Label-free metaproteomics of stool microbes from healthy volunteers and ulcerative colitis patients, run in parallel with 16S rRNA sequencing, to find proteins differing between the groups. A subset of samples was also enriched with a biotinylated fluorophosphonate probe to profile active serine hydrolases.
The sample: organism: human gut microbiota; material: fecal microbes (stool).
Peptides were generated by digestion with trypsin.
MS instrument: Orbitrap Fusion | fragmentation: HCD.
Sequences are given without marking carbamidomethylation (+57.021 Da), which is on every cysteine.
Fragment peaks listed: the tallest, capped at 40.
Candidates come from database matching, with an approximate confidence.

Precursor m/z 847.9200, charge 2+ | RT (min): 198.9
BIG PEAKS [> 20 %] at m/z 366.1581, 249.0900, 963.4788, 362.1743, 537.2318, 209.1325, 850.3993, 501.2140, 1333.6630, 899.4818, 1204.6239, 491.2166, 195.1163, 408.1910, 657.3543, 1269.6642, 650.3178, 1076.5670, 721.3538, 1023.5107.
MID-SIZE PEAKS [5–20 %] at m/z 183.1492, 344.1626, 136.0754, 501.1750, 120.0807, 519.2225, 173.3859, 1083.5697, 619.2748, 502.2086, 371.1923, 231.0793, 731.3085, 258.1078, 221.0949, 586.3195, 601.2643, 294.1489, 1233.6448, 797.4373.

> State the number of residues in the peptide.
14 residues.

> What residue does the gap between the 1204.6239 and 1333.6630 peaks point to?
A difference of 129.0391 is observed; it matches glutamate (E), residue mass 129.0426.

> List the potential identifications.
1. M(+15.99)TIEQILEAIENM(+15.99)K (99%)

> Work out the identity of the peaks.
221.0949 (a2), 231.0793 (b2-H2O), 249.0900 (b2), 258.1078 (int EQ), 294.1489 (y2), 344.1626 (b3-H2O), 362.1743 (b3), 371.1923 (int IEQ), 408.1910 (y3), 491.2166 (b4), 519.2225 (y4-H2O), 537.2318 (y4), 586.3195 (y5-CH4SO), 601.2643 (b5-H2O), 619.2748 (b5), 650.3178 (y5), 657.3543 (y6-CH4SO), 721.3538 (y6), 850.3993 (y7), 899.4818 (y8-CH4SO), 963.4788 (y8), 1076.5670 (y9), 1204.6239 (y10), 1269.6642 (y11-CH4SO), 1333.6630 (y11)

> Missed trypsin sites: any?
The peptide contains none.

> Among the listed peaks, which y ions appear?
y2, y3, y4, y5, y6, y7, y8, y9, y10 and y11.

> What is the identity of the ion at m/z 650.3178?
The annotation at m/z 650.3178 is y5, which stands for the last 5 residues (IENMK), charge 1+.